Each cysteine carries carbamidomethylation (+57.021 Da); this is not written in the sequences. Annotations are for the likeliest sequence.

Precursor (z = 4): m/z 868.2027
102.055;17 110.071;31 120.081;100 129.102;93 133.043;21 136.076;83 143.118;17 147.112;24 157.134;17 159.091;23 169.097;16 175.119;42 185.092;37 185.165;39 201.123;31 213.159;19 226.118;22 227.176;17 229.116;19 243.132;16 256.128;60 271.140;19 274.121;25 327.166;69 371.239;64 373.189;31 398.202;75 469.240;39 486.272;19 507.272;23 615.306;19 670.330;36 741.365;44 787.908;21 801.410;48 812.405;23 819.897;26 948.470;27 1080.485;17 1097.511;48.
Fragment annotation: 175.119 (y1 +R), 507.272 (y4 +AFN), 670.330 (y5 +Y), 741.365 (y6 +A), 812.405 (y7 +A), 1097.511 (y10 +GNN), 213.159 (b2 +VL), 373.189 (b3 +C), 486.272 (b4 +L), 1080.485 (y10-NH3), 185.165 (a2), 102.055 (immonium E), 120.081 (immonium F), 133.043 (immonium C(cam)), 136.076 (immonium Y)
Putative peptide: VLCLVEM[Oxidation]SEKPYILEAALIALGNNAAYAFNR [probable]
Calculated monoisotopic mass: 3468.7785 Da
Share of listed intensity explained: 40%
Bond coverage: 9 of 30
Source protein: Armadillo repeat-containing X-linked protein 3 (ARMCX3, Q9UH62)
Residues: 126-156
Taxon: Homo sapiens

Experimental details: The sample was obtained from Homo sapiens. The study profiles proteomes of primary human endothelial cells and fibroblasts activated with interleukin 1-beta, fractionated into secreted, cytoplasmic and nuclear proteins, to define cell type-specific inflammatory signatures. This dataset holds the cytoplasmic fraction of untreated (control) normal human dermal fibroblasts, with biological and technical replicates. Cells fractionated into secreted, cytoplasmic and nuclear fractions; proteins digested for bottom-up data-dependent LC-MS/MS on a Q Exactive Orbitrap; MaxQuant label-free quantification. The sample: material: primary fibroblasts; treatment: untreated control; extract: cytoplasmic fraction; method: LC-MS/MS data-dependent, Q Exactive, label-free. Peptides were generated by digestion with trypsin. The peptide ions were fragmented by HCD.